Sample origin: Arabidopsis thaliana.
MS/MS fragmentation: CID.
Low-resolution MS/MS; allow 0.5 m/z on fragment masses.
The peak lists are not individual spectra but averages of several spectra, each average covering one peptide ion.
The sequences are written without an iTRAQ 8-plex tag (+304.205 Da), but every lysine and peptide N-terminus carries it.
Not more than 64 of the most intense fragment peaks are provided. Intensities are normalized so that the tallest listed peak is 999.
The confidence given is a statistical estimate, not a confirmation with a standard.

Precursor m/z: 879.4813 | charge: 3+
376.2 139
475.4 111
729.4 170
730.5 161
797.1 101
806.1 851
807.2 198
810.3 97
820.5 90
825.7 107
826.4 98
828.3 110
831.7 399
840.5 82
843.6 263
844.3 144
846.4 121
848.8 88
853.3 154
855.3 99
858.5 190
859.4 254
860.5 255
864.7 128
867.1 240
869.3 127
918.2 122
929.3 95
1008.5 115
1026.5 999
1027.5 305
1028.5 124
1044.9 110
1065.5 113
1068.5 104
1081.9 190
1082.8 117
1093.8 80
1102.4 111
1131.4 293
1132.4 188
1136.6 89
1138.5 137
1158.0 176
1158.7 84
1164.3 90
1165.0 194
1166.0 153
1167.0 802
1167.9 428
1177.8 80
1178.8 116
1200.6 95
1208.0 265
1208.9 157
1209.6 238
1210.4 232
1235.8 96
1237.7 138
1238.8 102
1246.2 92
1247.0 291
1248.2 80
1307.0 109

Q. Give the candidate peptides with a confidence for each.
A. AVSINEFLKPAEGGNYYR
Estimated confidence: very high, 99%
Could also be: none close

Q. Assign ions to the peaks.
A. b1 (376.2), b2 (475.4), y6 (729.4), b9²⁺ (806.1), y7 (858.5), y8 (929.3), y9 (1026.5), y9+i (1027.5), b7 (1065.5), y16²⁺ (1081.9), y17²⁺ (1131.4), b8 (1178.8)

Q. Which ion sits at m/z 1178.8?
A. The signal at m/z 1178.8 is annotated b8: the first 8 residues (AVSINEFL), charge 1+.

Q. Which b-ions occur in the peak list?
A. b1, b2, b7, b8 and b9.

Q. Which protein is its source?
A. RGG repeats nuclear RNA binding protein A (RGGA, O23523), residues 294 to 311.